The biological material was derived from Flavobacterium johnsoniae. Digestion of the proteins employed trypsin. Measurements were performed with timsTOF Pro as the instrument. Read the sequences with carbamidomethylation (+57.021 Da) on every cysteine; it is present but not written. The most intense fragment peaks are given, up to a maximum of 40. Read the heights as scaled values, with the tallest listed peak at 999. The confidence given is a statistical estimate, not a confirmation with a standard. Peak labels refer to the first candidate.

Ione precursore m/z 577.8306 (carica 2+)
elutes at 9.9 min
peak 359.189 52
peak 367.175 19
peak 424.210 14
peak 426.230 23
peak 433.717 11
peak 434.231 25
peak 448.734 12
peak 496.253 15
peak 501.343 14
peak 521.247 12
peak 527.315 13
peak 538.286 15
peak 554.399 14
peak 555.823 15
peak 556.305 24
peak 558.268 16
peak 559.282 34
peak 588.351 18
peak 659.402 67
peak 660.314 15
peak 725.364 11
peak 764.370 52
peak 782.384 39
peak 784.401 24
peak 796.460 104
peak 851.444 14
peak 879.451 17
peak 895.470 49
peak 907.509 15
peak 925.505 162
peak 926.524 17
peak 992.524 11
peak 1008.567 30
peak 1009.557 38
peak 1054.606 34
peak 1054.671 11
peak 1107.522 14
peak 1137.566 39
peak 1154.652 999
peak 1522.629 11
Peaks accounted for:
p: 1154.652
y(8): 925.505
y(7): 796.460
y(6): 659.402
b(7)-H2O: 764.370
b(3): 359.189
b(8): 895.470
b(7): 782.384
b(9): 1008.567
y(8)-H2O: 907.509
b(4): 496.253
y(4): 501.343
y(9)^2: 527.315
Assignment: TKEHASQILK
Posterior probability: 0.99
Error: +1.0 ppm
Intensity explained: 76%
From protein: thioredoxin-dependent peroxiredoxin (SAMN05444388_105186, A0A1M7BMG6)
Position in protein: 141-150